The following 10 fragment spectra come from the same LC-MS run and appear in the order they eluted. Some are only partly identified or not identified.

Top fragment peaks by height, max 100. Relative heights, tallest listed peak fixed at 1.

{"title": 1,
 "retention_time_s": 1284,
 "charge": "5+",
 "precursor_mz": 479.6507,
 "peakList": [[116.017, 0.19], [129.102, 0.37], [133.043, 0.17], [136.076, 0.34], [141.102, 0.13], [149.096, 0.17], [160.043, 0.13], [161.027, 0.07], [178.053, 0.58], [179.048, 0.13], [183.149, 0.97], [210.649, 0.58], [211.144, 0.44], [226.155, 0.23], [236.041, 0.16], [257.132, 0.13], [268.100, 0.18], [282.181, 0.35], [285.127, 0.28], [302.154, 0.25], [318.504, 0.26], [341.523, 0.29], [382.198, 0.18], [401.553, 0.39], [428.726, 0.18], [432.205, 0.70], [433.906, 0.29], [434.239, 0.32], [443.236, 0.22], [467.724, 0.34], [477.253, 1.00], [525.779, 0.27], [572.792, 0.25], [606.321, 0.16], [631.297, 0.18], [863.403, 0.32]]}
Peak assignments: y5 606.321 | y7 863.403 | y7++ 432.205 | y8++ 467.724 | y10++ 572.792 | y10+++ 382.198 | b5 631.297 | b7++ 428.726 | b8++ 477.253 | b8+++ 318.504 | b9++ 525.779 | y1-H2O 129.102 | PIA internal 282.181 | imm C(cam) 133.043
Putative peptide: VRNTC(cam)PKPPPTPIAPC(cam)SSERK as its M+2 isotope [0.90]
Formula: C101H170N32O31S2 | Share of listed intensity explained: 42% | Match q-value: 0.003 | Precursor neutral mass: 2393.217 Da (M+2 peak)

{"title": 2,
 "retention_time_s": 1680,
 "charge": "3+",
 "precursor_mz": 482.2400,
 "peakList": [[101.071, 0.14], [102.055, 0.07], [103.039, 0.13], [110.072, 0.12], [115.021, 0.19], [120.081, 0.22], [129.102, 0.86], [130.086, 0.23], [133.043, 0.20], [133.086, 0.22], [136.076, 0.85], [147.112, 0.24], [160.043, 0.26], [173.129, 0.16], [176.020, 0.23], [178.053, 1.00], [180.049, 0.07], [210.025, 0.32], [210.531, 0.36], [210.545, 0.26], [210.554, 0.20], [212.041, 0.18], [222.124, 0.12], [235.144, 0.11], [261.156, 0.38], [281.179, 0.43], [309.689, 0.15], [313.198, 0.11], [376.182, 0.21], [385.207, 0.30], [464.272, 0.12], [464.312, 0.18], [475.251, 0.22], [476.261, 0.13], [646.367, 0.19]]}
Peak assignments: y1 147.112 | y2 261.156 | y3 376.182 | y4 475.251 | b3 313.198 | b4 476.261 | b6 646.367 | y1-NH3 130.086 | a2 129.102 | imm C(cam) 133.043 | imm Y 136.076
Putative peptide: GVRYLGC(cam)YVDNK as its M+1 isotope [0.99]
Formula: C63H98N18O19S | Share of listed intensity explained: 40% | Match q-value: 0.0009 | Precursor neutral mass: 1443.698 Da (M+1 peak)

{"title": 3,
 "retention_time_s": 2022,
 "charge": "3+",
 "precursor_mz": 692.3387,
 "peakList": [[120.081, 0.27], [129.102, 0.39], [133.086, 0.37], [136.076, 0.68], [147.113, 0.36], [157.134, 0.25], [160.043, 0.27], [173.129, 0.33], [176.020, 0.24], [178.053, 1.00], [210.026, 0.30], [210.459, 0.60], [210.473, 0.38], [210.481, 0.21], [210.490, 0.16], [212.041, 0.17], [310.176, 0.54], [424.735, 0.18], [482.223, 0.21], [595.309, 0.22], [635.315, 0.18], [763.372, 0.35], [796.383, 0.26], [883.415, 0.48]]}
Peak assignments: y1 147.113 | y2 310.176 | y4 482.223 | y5 595.309 | y7 796.383 | y8 883.415 | b5 635.315 | b6 763.372 | y1-H2O 129.102 | imm Y 136.076
Putative peptide: LYRSDQLDSLSSNIGDYK as its M+1 isotope [0.90]
Formula: C89H140N24O33 | Share of listed intensity explained: 44% | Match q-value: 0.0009 | Precursor neutral mass: 2073.994 Da (M+1 peak)

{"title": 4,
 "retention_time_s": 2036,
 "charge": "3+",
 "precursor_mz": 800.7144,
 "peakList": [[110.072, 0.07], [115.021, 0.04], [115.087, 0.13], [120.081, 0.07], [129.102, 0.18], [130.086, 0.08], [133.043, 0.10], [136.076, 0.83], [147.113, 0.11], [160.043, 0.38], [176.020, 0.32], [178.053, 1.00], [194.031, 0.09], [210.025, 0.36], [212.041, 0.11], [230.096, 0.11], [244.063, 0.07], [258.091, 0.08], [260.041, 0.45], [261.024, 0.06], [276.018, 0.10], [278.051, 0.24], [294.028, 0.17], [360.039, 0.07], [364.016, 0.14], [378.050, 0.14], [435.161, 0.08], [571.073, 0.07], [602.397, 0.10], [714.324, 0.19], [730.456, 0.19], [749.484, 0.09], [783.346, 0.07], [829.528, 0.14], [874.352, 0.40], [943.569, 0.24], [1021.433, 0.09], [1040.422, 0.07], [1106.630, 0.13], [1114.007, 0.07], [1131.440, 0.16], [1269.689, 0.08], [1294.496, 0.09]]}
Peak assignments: y1 147.113 | y5 602.397 | y6 730.456 | y7 829.528 | y8 943.569 | y9 1106.630 | y10 1269.689 | b6 714.324 | b7 874.352 | b9 1131.440 | b10 1294.496 | b16++ 1021.433 | y1-H2O 129.102 | y1-NH3 130.086 | imm C(cam) 133.043 | imm Y 136.076
Putative peptide: C(pyrocam)IARTEC(cam)PC(cam)YYNVQSRVLK [0.70]
Precursor neutral mass: 2399.121 Da

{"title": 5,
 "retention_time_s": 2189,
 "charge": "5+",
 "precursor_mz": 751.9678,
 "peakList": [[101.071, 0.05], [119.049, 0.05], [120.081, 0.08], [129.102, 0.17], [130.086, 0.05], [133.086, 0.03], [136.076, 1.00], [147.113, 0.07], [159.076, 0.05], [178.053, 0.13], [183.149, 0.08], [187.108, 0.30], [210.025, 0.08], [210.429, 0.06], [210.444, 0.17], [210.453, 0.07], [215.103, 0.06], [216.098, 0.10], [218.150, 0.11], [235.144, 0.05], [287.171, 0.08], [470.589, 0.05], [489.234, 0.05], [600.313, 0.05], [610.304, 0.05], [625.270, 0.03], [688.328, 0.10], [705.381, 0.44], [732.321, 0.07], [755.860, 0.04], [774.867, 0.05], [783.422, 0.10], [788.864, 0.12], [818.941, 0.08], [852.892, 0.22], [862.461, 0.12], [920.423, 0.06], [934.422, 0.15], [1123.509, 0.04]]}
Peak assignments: y1 147.113 | y2 218.150 | y10++ 600.313 | y12++ 705.381 | y12+++ 470.589 | y14++ 783.422 | y15++ 818.941 | y16++ 862.461 | b2 215.103 | b12++ 732.321 | b13++ 788.864 | b14++ 852.892 | b15++ 934.422 | b19++ 1123.509 | y1-H2O 129.102 | y1-NH3 130.086 | a2 187.108 | AS internal 159.076 | SAG internal 216.098 | imm Q 101.071 | imm F 120.081 | imm Y 136.076
Putative peptide: DVDPASRERC(cam)YNIQYYSAGVPINHEQVNFLAK as its M+2 isotope [0.90]
Formula: C165H249N47O52S | Share of listed intensity explained: 74% | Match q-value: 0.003 | Precursor neutral mass: 3754.803 Da (M+2 peak)

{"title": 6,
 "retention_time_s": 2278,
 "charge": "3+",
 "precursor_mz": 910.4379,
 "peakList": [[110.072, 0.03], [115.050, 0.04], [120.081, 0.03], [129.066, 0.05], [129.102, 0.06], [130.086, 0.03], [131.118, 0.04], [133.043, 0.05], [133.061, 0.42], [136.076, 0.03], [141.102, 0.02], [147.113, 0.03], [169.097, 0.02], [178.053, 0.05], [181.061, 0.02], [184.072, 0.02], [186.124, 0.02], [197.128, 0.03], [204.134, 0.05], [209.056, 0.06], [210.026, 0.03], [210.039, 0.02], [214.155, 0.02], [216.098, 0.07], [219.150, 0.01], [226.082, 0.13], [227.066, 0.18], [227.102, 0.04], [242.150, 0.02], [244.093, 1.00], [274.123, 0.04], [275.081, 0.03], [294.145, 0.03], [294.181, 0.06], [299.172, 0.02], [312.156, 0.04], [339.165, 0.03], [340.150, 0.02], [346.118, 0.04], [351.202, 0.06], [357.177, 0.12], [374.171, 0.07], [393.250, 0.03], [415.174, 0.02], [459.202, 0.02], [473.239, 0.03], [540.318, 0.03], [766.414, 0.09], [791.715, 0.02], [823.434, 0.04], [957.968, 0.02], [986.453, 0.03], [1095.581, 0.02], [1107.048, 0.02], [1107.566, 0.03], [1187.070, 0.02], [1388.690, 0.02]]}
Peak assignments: y1 147.113 | y2 294.181 | y3 393.250 | y3++ 197.128 | y4 540.318 | y6 766.414 | y9 1095.581 | y15++ 957.968 | y19++ 1107.048 | y20++ 1187.070 | y20+++ 791.715 | b2 244.093 | b3 357.177 | y1-H2O 129.102 | y1-NH3 130.086 | b2-H2O 226.082 | b2-NH3 227.066 | b3-H2O 339.165 | b3-NH3 340.150 | a2 216.098 | GG internal 115.050 | GA internal 129.066 | QI-CO internal 214.155 | PE internal 227.102 | QI internal 242.150 | IC(cam) internal 274.123 | C(cam)GG internal 275.081 | GGAL internal 299.172 | C(cam)GGA internal 346.118 | PEF internal 374.171 | YNH internal 415.174 | QIC(cam)G internal 459.202 | PEFV internal 473.239 | imm H 110.072 | imm F 120.081 | imm C(cam) 133.043 | imm Y 136.076
Putative peptide: DQIC(cam)GGALYNHIYESGK(cam)PEFVFK [0.25]; alternatively DQIC(cam)GGALYNHIYESGKPE(cam)FVFK [0.10]
The site of the modification is ambiguous.
Precursor neutral mass: 2728.292 Da

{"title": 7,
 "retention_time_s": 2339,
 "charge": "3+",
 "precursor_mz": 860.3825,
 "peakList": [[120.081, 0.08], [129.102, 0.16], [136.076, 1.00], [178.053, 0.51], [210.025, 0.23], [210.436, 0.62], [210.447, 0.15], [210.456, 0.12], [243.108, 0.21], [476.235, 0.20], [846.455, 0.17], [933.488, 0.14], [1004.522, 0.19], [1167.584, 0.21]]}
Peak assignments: y4 476.235 | y8 846.455 | y9 933.488 | y10 1004.522 | y11 1167.584 | b2 243.108 | y1-H2O 129.102 | imm Y 136.076
Putative peptide: NQM(ox)C(cam)GGGWYNNLYASGITVEEAK as its M+1 isotope [0.80]; alternatively NQMC(cam)GGGW(ox)YNNLYASGITVEEAK as its M+1 isotope [0.05]
The site of the modification is ambiguous.
Precursor neutral mass: 2578.126 Da (M+1 peak)

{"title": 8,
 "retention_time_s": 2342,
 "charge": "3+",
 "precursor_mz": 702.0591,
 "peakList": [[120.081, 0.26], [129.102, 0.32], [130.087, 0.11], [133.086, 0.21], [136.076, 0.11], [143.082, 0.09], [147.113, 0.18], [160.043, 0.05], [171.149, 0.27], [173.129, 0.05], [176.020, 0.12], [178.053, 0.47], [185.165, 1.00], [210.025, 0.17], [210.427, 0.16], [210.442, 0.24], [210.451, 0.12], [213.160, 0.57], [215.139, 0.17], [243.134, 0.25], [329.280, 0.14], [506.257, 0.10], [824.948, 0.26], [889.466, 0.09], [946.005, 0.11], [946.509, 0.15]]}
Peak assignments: y1 147.113 | y5 506.257 | y16++ 824.948 | y17++ 889.466 | y18++ 946.005 | b2 213.160 | y1-H2O 129.102 | y1-NH3 130.087 | a2 185.165 | LE-CO internal 215.139 | LE internal 243.134 | y18++ 13C 946.509
Putative peptide: LVLESSTSAIIVRLDSGTNK as its M+1 isotope [0.90]
Formula: C90H159N25O32 | Share of listed intensity explained: 57% | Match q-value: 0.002 | Species: Macrostomum lignano | Precursor neutral mass: 2103.155 Da (M+1 peak)

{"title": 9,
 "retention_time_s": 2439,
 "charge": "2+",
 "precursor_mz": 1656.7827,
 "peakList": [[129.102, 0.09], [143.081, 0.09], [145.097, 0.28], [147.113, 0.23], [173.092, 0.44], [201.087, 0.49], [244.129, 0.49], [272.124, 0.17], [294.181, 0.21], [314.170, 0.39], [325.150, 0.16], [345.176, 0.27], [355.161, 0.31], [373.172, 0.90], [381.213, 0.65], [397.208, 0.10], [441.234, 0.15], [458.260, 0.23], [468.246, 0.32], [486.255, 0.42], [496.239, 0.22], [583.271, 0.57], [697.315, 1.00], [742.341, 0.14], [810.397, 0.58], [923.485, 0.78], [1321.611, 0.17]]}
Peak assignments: y1 147.113 | y2 294.181 | y3 381.213 | y4 496.239 | y5 583.271 | y6 697.315 | y7 810.397 | y8 923.485 | y25++ 1321.611 | b2 173.092 | b3 244.129 | b4 373.172 | b5 486.255 | y1-H2O 129.102 | b4-H2O 355.161 | b5-H2O 468.246 | a2 145.097 | a4 345.176 | a5 458.260 | AA internal 143.081 | AE internal 201.087 | AAE internal 272.124 | AEL internal 314.170
Putative peptide: TAAELPSPGSTSQSLSGVDDC(cam)TQVLLNSDSFK as its M+1 isotope [0.90]
Formula: C138H223N37O55S | Share of listed intensity explained: 94% | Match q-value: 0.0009 | Precursor neutral mass: 3311.551 Da (M+1 peak)

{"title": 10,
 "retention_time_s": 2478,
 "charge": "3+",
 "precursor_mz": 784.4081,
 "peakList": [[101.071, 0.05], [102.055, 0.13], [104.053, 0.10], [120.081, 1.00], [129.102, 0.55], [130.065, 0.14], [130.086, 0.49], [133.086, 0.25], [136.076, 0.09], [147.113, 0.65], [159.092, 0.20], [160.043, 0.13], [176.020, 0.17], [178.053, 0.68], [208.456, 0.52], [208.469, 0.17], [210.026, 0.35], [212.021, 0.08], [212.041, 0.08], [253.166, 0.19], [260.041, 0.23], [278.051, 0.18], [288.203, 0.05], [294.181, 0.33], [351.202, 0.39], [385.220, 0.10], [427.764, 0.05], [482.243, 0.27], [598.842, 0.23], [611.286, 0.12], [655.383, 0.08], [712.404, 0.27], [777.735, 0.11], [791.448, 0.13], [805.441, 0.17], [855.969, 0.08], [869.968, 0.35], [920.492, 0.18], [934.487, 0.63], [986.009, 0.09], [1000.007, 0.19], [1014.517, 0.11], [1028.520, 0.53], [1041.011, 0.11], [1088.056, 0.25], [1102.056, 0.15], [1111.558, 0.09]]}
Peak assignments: y1 147.113 | y2 294.181 | y3 351.202 | y4 482.243 | y5 611.286 | b3 385.220 | b7++ 427.764 | b10++ 598.842 | b11++ 655.383 | b12++ 712.404 | b13++ 805.441 | b14++ 869.968 | b15++ 934.487 | b16++ 1000.007 | b17++ 1028.520 | b18++ 1102.056 | y1-H2O 129.102 | y1-NH3 130.086 | b2-NH3 253.166 | precursor-H2O+++ 777.735 | imm E 102.055 | imm M 104.053 | imm F 120.081 | imm W 159.092
Putative peptide: IRDLLSRNVEINWEEMGFK as its M+2 isotope [0.99]
Formula: C104H165N29O31S | Share of listed intensity explained: 63% | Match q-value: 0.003 | Precursor neutral mass: 2350.202 Da (M+2 peak)

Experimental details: Sample species: Macrostomum lignano. Sample conditions: strain: DV1; material: adhesive footprints. Proteolysis: trypsin. The mass spectrometer used was Q Exactive, with HCD as the fragmentation method.